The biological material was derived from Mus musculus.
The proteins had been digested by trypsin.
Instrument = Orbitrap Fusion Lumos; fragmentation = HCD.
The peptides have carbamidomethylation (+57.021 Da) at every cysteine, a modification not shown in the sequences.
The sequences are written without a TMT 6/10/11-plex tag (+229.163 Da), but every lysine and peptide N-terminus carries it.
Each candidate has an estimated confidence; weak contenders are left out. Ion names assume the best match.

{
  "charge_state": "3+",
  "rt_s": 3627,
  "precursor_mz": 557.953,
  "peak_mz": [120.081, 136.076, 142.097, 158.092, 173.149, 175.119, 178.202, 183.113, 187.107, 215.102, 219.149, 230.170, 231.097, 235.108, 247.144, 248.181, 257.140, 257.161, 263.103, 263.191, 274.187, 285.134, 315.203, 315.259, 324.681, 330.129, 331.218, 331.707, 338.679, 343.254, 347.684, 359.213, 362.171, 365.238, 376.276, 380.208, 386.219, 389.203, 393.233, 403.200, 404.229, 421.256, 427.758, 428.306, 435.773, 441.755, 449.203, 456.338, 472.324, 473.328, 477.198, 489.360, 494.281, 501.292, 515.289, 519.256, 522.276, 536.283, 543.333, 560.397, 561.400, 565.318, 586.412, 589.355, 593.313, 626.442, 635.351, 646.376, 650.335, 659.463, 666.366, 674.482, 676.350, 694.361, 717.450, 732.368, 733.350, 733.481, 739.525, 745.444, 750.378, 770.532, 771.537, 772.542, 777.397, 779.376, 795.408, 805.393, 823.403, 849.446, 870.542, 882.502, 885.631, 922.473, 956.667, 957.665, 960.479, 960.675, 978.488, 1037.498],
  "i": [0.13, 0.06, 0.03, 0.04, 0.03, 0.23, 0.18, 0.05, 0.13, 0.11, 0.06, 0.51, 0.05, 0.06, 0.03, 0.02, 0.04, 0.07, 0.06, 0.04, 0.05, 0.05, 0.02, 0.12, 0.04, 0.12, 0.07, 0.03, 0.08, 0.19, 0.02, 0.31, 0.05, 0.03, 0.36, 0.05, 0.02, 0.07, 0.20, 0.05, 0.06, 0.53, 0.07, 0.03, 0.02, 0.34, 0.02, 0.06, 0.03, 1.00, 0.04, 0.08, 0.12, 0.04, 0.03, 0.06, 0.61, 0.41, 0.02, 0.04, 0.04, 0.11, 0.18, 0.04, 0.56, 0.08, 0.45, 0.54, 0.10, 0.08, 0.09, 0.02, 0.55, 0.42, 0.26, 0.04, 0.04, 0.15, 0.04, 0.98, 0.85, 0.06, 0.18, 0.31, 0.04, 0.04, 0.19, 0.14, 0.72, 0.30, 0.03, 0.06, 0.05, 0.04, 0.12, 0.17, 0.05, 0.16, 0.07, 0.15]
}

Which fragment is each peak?
750.378 [y6], 823.403 [b5], 522.276 [b2], 593.313 [b3], 676.350 [b4-H2O], 421.256 [y3], 230.170 [whole tag], 635.351 [y5], 694.361 [b4], 536.283 [y4], 359.213 [b1], 849.446 [y7], 175.119 [y1], 795.408 [a5], 1037.498 [b7], 805.393 [b5-H2O], 187.107 [internal VD-CO], 120.081 [immonium F], 330.129 [internal DVD], 494.281 [a2], 565.318 [a3], 215.102 [internal VD], 666.366 [a4], 978.488 [y8], 331.218 [a1], 257.161 [y2-NH3], 519.256 [y4-NH3], 235.108 [internal YA], 404.229 [y3-NH3], 219.149 [internal FV-CO], 136.076 [immonium Y], 263.103 [internal DF], 960.479 [y8-H2O], 362.171 [internal VDF], 231.097 [internal TE], 274.187 [y2], 477.198 [internal DVDF], 733.350 [y6-NH3], 732.368 [y6-H2O], 922.473 [b6], 158.092 [y1-NH3], 247.144 [internal FV]

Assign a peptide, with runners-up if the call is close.
EYATEVDVDFVR
Conf.: 0.99

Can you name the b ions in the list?
b1, b2, b3, b4, b5, b6 and b7.